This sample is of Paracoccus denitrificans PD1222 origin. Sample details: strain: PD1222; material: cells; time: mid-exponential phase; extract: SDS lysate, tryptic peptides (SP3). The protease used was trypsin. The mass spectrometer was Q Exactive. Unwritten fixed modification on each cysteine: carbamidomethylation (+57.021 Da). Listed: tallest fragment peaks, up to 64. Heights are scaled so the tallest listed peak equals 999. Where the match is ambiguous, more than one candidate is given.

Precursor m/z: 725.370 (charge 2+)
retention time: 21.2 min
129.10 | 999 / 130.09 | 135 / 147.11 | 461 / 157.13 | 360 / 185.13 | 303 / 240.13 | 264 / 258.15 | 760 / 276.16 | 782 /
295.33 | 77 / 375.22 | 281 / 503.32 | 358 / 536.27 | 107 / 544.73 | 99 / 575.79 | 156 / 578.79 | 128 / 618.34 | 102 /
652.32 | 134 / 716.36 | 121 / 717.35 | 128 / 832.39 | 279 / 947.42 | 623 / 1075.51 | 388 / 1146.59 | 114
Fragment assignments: 129.10 [y1-H2O+] | 130.09 [y1-NH3+] | 147.11 [y1+] | 157.13 [a2+] | 185.13 [b2+] | 258.15 [y2-H2O+] | 276.16 [y2+] | 375.22 [y3+] | 503.32 [y4+] | 575.79 [y9++] | 578.79 [b10-H2O++] | 618.34 [y5+] | 652.32 [b11++] | 716.36 [precursor-H2O++] | 832.39 [b7+] | 947.42 [b8+] | 1075.51 [b9+]
Candidate sequences:
- ALDNRFDDKVEK (prob. 0.99)
Calculated monoisotopic mass: 1448.7260 Da
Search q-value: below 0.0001
From protein: DNA-directed RNA polymerase subunit beta (rpoB, A1B015)
Neutral mass: 1448.725 Da
Stretches of unproven order: A1-L2, N4-D7